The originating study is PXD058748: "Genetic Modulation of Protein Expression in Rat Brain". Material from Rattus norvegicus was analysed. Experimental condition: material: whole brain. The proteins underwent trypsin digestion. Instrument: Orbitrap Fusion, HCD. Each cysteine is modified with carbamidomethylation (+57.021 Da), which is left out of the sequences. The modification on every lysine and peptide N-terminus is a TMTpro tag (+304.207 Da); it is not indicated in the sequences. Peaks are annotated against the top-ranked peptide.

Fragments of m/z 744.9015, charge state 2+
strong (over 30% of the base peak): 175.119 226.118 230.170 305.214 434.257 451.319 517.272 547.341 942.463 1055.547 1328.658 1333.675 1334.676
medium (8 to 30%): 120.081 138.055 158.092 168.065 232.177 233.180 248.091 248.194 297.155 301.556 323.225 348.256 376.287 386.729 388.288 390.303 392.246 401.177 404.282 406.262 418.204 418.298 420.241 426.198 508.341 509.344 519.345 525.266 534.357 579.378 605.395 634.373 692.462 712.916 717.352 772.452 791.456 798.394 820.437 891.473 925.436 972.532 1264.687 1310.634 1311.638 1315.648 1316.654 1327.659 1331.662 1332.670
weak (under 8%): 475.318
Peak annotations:
175.12  y_1
418.20  y_4
517.27  y_5
717.35  y_7
942.46  y_9
1055.55  y_10
434.26  b_1
547.34  b_2
772.45  b_4
972.53  b_6
158.09  y_1-NH3
401.18  y_4-NH3
925.44  y_9-NH3
406.26  a_1
519.35  a_2
297.16  PQA internal
426.20  PQAE internal
525.27  PQAEV internal
305.21  whole tag
Call: ELPQAEVGGER - firm
Modified residues: only the fixed ones | Share of listed intensity explained: 42% | Bond coverage: 6 of 10 | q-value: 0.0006 | Protein match: EP300 interacting inhibitor of differentiation 2 (Eid2, A0ABK0LMG4) | Residues: 21-31 | Residues whose order the peaks leave open: P3-Q4, A5-E6, G8-E10